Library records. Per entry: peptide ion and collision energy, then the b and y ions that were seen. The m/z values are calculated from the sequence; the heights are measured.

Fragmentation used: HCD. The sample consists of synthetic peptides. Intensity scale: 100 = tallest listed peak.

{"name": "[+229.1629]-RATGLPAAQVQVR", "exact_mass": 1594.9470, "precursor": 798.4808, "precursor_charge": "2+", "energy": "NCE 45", "masses": [175.119, 274.187, 386.227, 386.271, 402.246, 413.261, 448.779, 457.308, 484.298, 501.314, 548.327, 558.356, 597.861, 615.378, 629.373, 661.891, 711.425, 728.462, 771.447, 825.514, 868.500, 896.552, 967.589, 981.584, 1038.605, 1095.647, 1139.653, 1194.716, 1210.690], "heights": [100, 13, 2, 29, 11, 43, 56, 4, 52, 11, 52, 2, 7, 17, 7, 2, 99, 30, 5, 4, 53, 24, 40, 6, 19, 25, 11, 5, 24], "ann": ["y1", "y2", "y7(2+)", "b1", "y3", "b6(2+)", "b7(2+)", "b2", "b8(2+)", "y4", "b9(2+)", "b3", "b10(2+)", "b4", "y5", "b11(2+)", "b12(2+)", "b5", "y7", "b6", "y8", "b7", "b8", "y9", "y10", "b9", "y11", "b10", "y12"]}

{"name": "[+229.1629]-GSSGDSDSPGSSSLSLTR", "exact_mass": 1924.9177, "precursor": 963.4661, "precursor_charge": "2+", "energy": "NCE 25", "masses": [175.119, 276.167, 287.192, 374.224, 389.251, 461.256, 476.283, 518.277, 633.304, 676.399, 720.336, 763.431, 835.363, 850.463, 922.395, 1004.537, 1091.569, 1163.501, 1250.533, 1293.628, 1450.650, 1465.677, 1537.682, 1751.813], "heights": [9, 2, 3, 4, 1, 3, 3, 2, 54, 2, 2, 3, 100, 2, 17, 13, 89, 2, 2, 39, 3, 3, 2, 4], "ann": ["y1", "y2", "b1", "b2", "y3", "b3", "y4", "b4", "b5", "y6", "b6", "y7", "b7", "y8", "b8", "y10", "y11", "b11", "b12", "y13", "b14", "y15", "b15", "b17"]}

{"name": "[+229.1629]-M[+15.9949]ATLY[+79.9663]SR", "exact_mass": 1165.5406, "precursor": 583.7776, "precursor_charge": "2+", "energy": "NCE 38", "masses": [175.119, 262.151, 377.206, 448.243, 505.181, 549.290, 618.265, 662.374, 719.312, 790.349, 905.404], "heights": [100, 19, 26, 12, 20, 20, 45, 30, 42, 93, 9], "ann": ["y1", "y2", "b1", "b2", "y3", "b3", "y4", "b4", "y5", "y6", "b5"]}

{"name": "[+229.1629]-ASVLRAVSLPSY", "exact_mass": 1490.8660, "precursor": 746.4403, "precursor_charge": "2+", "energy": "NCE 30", "masses": [182.081, 269.113, 301.207, 366.166, 388.239, 414.269, 463.803, 479.250, 487.308, 507.319, 563.861, 600.392, 612.387, 655.903, 756.493, 892.489, 926.598, 1005.573, 1013.630, 1104.641, 1126.715, 1191.673], "heights": [4, 16, 23, 100, 8, 4, 7, 7, 10, 26, 50, 7, 22, 32, 3, 2, 5, 3, 6, 2, 24, 9], "ann": ["y1", "y2", "b1", "y3", "b2", "b6(2+)", "b7(2+)", "y4", "b3", "b8(2+)", "b9(2+)", "b4", "b10(2+)", "b11(2+)", "b5", "y8", "b7", "y9", "b8", "y10", "b9", "y11"]}

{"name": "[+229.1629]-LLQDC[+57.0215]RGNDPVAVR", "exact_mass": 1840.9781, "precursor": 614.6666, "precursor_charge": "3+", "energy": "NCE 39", "masses": [175.119, 271.176, 274.187, 343.254, 345.224, 444.293, 456.338, 508.281, 541.346, 572.288, 584.397, 593.814, 651.327, 656.373, 699.424, 699.854, 749.388, 750.373, 770.416, 784.906, 827.437, 834.440, 859.455], "heights": [32, 2, 3, 18, 5, 2, 13, 3, 100, 40, 8, 3, 61, 3, 34, 4, 6, 3, 1, 5, 6, 1, 2], "ann": ["y1", "y5(2+)", "y2", "b1", "y3", "y4", "b2", "b6(2+)", "y5", "y10(2+)", "b3", "b8(2+)", "b9(2+)", "y6", "b4", "b10(2+)", "b11(2+)", "y13(2+)", "y7", "b12(2+)", "y8", "b13(2+)", "b5"]}

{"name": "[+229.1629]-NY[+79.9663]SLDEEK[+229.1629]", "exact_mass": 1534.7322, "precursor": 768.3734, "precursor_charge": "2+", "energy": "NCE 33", "masses": [344.213, 376.276, 505.318, 587.243, 634.361, 674.275, 749.388, 787.359, 862.472, 902.386, 949.504, 1031.428, 1160.471, 1192.534], "heights": [32, 58, 38, 22, 100, 16, 29, 18, 9, 94, 16, 22, 26, 14], "ann": ["b1", "y1", "y2", "b2", "y3", "b3", "y4", "b4", "y5", "b5", "y6", "b6", "b7", "y7"]}

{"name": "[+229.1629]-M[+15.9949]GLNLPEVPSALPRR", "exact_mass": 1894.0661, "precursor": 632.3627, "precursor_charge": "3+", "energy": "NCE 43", "masses": [175.119, 214.640, 271.182, 306.701, 331.220, 350.217, 377.206, 398.743, 428.273, 434.227, 448.277, 541.357, 547.311, 561.325, 612.394, 617.867, 661.354, 674.888, 699.426, 731.430, 759.941, 774.438, 796.479, 895.547, 1000.534, 1024.590, 1121.643], "heights": [93, 7, 6, 4, 4, 8, 10, 100, 27, 28, 24, 5, 21, 14, 7, 2, 89, 1, 16, 3, 5, 35, 53, 6, 7, 3, 7], "ann": ["y1", "y3(2+)", "y4(2+)", "y5(2+)", "y2", "y6(2+)", "b1", "y7(2+)", "y3", "b2", "y8(2+)", "y4", "b3", "y10(2+)", "y5", "y11(2+)", "b4", "y12(2+)", "y6", "y13(2+)", "y14(2+)", "b5", "y7", "y8", "b7", "y9", "y10"]}

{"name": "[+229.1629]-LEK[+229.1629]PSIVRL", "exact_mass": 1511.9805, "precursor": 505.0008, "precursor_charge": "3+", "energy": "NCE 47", "masses": [132.102, 288.203, 342.724, 343.254, 387.271, 415.281, 463.807, 472.297, 500.355, 507.323, 521.353, 563.865, 585.874, 587.388, 613.400, 684.440, 1013.640], "heights": [6, 12, 1, 43, 14, 88, 11, 54, 4, 100, 7, 19, 13, 6, 13, 27, 7], "ann": ["y1", "y2", "y6(2+)", "b1", "y3", "b3(2+)", "b4(2+)", "b2", "y4", "b5(2+)", "y7(2+)", "b6(2+)", "y8(2+)", "y5", "b7(2+)", "y6", "b5"]}

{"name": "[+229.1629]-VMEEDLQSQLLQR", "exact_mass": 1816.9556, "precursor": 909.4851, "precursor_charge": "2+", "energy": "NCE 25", "masses": [175.119, 303.178, 329.239, 416.262, 460.279, 529.346, 589.322, 657.404, 718.364, 744.436, 833.391, 872.495, 985.579, 1100.606, 1161.566, 1229.648, 1289.625, 1358.691, 1402.708, 1489.732, 1515.793, 1643.851], "heights": [36, 8, 57, 7, 23, 11, 25, 10, 22, 39, 98, 23, 100, 19, 8, 23, 10, 22, 20, 65, 14, 16], "ann": ["y1", "y2", "b1", "y3", "b2", "y4", "b3", "y5", "b4", "y6", "b5", "y7", "y8", "y9", "b8", "y10", "b9", "y11", "b10", "y12", "b11", "b12"]}

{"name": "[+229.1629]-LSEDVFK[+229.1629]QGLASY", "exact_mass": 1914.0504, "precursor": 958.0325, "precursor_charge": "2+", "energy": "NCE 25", "masses": [269.113, 343.254, 430.286, 510.256, 559.329, 638.314, 639.379, 674.356, 703.408, 731.919, 773.424, 788.461, 823.980, 867.496, 920.493, 995.572, 1142.641, 1241.709, 1277.751, 1356.736, 1572.811], "heights": [1, 29, 7, 2, 13, 6, 15, 45, 37, 19, 12, 68, 100, 70, 8, 8, 6, 13, 2, 2, 2], "ann": ["y2", "b1", "b2", "y5", "b3", "y6", "b7(2+)", "b4", "b8(2+)", "b9(2+)", "b5", "b10(2+)", "b11(2+)", "b12(2+)", "b6", "y7", "y8", "y9", "b7", "y10", "y12"]}

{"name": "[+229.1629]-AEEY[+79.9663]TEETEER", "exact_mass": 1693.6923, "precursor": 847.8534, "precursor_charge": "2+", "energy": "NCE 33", "masses": [175.119, 301.207, 304.162, 430.250, 433.204, 534.252, 559.292, 663.294, 792.337, 802.322, 893.385, 903.370, 1032.412, 1136.414, 1161.455, 1262.503, 1265.457, 1391.545, 1394.500, 1520.588], "heights": [74, 47, 100, 43, 13, 46, 24, 26, 6, 15, 7, 11, 24, 9, 27, 5, 9, 15, 5, 16], "ann": ["y1", "b1", "y2", "b2", "y3", "y4", "b3", "y5", "y6", "b4", "y7", "b5", "b6", "y8", "b7", "b8", "y9", "b9", "y10", "b10"]}

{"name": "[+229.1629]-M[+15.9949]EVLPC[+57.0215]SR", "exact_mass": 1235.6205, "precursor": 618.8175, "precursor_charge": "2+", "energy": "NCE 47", "masses": [175.119, 262.151, 377.206, 422.182, 506.248, 519.234, 605.317, 632.318, 718.401, 731.387, 860.429], "heights": [100, 35, 8, 8, 24, 77, 16, 22, 9, 33, 27], "ann": ["y1", "y2", "b1", "y3", "b2", "y4", "b3", "y5", "b4", "y6", "y7"]}

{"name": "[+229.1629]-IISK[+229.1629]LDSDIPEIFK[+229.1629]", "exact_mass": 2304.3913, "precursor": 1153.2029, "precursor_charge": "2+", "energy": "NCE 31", "masses": [343.254, 376.276, 456.338, 523.344, 543.370, 636.428, 665.903, 722.445, 765.471, 835.492, 862.524, 882.021, 892.034, 900.628, 925.537, 965.569, 975.608, 982.079, 1013.712, 1090.635, 1128.739, 1177.667, 1215.771, 1292.694, 1330.798, 1405.778, 1443.882, 1669.978, 1783.062, 1850.068], "heights": [22, 46, 19, 43, 6, 23, 15, 11, 4, 7, 100, 6, 17, 15, 16, 22, 82, 22, 18, 10, 79, 75, 5, 19, 95, 14, 49, 13, 10, 6], "ann": ["b1", "y1", "b2", "y2", "b3", "y3", "b8(2+)", "b9(2+)", "y4", "b11(2+)", "y5", "y11(2+)", "b12(2+)", "b4", "y12(2+)", "b13(2+)", "y6", "y13(2+)", "b5", "y7", "b6", "y8", "b7", "y9", "b8", "y10", "b9", "b11", "b12", "y12"]}